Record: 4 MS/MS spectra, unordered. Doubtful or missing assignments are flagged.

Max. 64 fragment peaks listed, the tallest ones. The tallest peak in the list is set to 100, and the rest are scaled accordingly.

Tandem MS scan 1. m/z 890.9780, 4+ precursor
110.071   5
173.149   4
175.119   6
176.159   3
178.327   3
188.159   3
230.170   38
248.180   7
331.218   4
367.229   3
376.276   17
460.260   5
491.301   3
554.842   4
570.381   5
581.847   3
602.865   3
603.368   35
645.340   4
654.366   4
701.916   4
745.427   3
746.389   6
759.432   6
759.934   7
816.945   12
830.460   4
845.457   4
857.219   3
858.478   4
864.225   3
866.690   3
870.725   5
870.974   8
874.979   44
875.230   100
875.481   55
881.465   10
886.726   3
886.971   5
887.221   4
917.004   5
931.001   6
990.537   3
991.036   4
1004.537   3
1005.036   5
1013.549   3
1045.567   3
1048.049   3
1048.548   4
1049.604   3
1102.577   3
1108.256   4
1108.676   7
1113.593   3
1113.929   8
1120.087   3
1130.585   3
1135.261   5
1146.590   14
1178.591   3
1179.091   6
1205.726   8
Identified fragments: [(230.170, "tag ion"), (331.218, "b1"), (376.276, "y1"), (460.260, "b2"), (491.301, "y2"), (554.842, "y5++"), (603.368, "y6++"), (645.340, "b5"), (654.366, "y3"), (701.916, "b10++"), (746.389, "b6"), (759.432, "b11++"), (759.934, "b11++ isotope"), (816.945, "b12++"), (830.460, "internal PPK[TMT6plex]YD"), (845.457, "b7"), (874.979, "precursor-CH4SO++++"), (875.230, "precursor-CH4SO++++ isotope"), (875.481, "precursor-CH4SO++++ 2nd isotope"), (881.465, "b13++"), (886.726, "precursor-NH3++++"), (886.971, "precursor-NH3++++ isotope"), (887.221, "precursor-NH3++++ 2nd isotope"), (931.001, "b14++"), (1004.537, "b15++"), (1005.036, "b15++ isotope"), (1045.567, "b9"), (1048.049, "b16++"), (1048.548, "b16++ isotope"), (1108.676, "y5"), (1178.591, "b18++"), (1179.091, "b18++ isotope"), (1205.726, "y6")]
Leading candidate: [TMT6plex]-TEGGATVTVK[TMT6plex]DDQ[Deamidated]VFSM[Oxidation]NPPK[TMT6plex]YDK[TMT6plex]
Certainty: 98%
Could also be: none
Monoisotopic mass: 3559.8891 Da
Taxon: Mus musculus
Precursor neutral mass: 3559.883 Da

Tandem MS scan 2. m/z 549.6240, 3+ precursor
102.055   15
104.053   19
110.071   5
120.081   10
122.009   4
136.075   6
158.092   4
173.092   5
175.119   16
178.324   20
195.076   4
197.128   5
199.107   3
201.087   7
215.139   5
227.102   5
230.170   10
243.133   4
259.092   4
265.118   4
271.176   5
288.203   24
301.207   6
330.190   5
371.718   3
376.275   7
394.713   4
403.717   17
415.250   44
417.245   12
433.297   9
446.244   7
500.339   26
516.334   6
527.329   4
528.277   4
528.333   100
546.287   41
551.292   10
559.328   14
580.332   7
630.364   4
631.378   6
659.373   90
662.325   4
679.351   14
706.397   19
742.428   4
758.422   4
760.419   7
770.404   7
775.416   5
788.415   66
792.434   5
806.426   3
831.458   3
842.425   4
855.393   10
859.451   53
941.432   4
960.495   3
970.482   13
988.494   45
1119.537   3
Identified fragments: [(102.055, "imm. E"), (104.053, "imm. M"), (158.092, "y1-NH3"), (173.092, "internal Q[Deamidated]A-CO"), (175.119, "y1"), (201.087, "internal Q[Deamidated]A"), (215.139, "internal EI-CO"), (230.170, "tag ion"), (243.133, "internal EI"), (259.092, "internal EE"), (271.176, "y2-NH3"), (288.203, "y2"), (301.207, "b1"), (330.190, "y5++"), (394.713, "y6++"), (415.250, "b2"), (417.245, "y3"), (500.339, "a3"), (528.277, "y4-H2O"), (528.333, "b3"), (546.287, "y4"), (631.378, "a4"), (659.373, "b4"), (760.419, "a5"), (770.404, "b5-H2O"), (788.415, "b5"), (831.458, "a6"), (842.425, "b6-NH3"), (859.451, "b6"), (960.495, "a7"), (970.482, "b7-H2O"), (988.494, "b7"), (1119.537, "y9")]
Leading candidate: [TMT6plex]-ANLMQ[Deamidated]AEIEELR
Certainty: 98%
Could also be: none
Monoisotopic mass: 1645.8548 Da
Taxon: Mus musculus
Precursor neutral mass: 1645.850 Da

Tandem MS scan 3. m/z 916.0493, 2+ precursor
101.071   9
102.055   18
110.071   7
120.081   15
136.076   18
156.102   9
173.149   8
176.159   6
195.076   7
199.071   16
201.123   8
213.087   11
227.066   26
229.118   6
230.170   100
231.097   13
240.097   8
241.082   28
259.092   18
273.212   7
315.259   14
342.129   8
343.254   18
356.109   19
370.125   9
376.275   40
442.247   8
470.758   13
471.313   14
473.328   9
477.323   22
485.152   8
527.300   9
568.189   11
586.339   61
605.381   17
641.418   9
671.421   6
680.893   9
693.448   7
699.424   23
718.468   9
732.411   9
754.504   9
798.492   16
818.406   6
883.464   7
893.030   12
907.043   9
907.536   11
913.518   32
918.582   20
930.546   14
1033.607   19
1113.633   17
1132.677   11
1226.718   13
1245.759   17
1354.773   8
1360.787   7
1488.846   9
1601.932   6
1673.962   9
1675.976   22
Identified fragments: [(101.071, "imm. Q"), (201.123, "internal DL-CO"), (229.118, "internal DL"), (230.170, "tag ion"), (315.259, "a1"), (343.254, "b1"), (376.275, "y1"), (471.313, "b2"), (477.323, "y2"), (586.339, "b3"), (605.381, "y3"), (680.893, "y9++"), (699.424, "b4"), (718.468, "y4"), (798.492, "b5"), (907.043, "precursor-H2O++"), (907.536, "precursor-NH3++"), (913.518, "b6"), (918.582, "y5"), (1033.607, "y6"), (1113.633, "b7"), (1132.677, "y7"), (1226.718, "b8"), (1245.759, "y8"), (1354.773, "b9"), (1360.787, "y9"), (1488.846, "y10")]
Leading candidate: [TMT6plex]-LQDLVDK[Lactyl]LQTK[TMT6plex]
Certainty: 75%
Could also be: none
Precursor neutral mass: 1830.084 Da

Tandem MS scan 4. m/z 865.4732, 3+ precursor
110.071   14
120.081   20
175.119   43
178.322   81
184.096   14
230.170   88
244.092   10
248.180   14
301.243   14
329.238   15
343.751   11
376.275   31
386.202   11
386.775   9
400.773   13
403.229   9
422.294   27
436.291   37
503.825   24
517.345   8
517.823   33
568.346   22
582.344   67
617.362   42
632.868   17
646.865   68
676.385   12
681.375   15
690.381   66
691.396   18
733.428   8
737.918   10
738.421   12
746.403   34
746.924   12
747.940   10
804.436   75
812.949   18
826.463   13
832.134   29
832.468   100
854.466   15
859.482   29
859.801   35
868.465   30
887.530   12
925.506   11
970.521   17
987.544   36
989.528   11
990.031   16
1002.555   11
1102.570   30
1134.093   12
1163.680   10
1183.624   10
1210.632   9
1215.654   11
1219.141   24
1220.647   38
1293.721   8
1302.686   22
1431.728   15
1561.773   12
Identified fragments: [(175.119, "y1"), (230.170, "tag ion"), (244.092, "internal DQ"), (301.243, "a1"), (329.238, "b1"), (343.751, "b2++"), (386.202, "y2-NH3"), (400.773, "b3++"), (403.229, "y2"), (436.291, "b4++"), (517.823, "b5++"), (582.344, "b6++"), (617.362, "y4"), (646.865, "b7++"), (681.375, "b8-H2O++"), (690.381, "b8++"), (737.918, "b9-H2O++"), (738.421, "b9-H2O++ isotope"), (746.403, "y5"), (746.924, "b9++"), (804.436, "b10++"), (859.482, "y6"), (859.801, "precursor-NH3+++"), (868.465, "b11++"), (970.521, "y7-NH3"), (987.544, "y7"), (989.528, "b13++"), (990.031, "b13++ isotope"), (1102.570, "y8"), (1163.680, "b6"), (1215.654, "y9"), (1302.686, "y10"), (1431.728, "y11")]
Leading candidate: [TMT6plex]-VK[TMT6plex]NAYEESLDQLETLK[Succinyl]R
Certainty: 90%
Could also be: none
Monoisotopic mass: 2593.4005 Da
Taxon: Mus musculus
Precursor neutral mass: 2593.398 Da

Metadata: The sample is from Mus musculus. The sample: strain: C57BL/6J; material: quadriceps muscle; extract: TiO2 phosphopeptide enrichment (acetyl-lysine flow-through); sex: female; mixed groups: young, aged, aged + Corylin, pooled reference. The peptides come from proteins digested with trypsin. Data acquired on Orbitrap Fusion Lumos.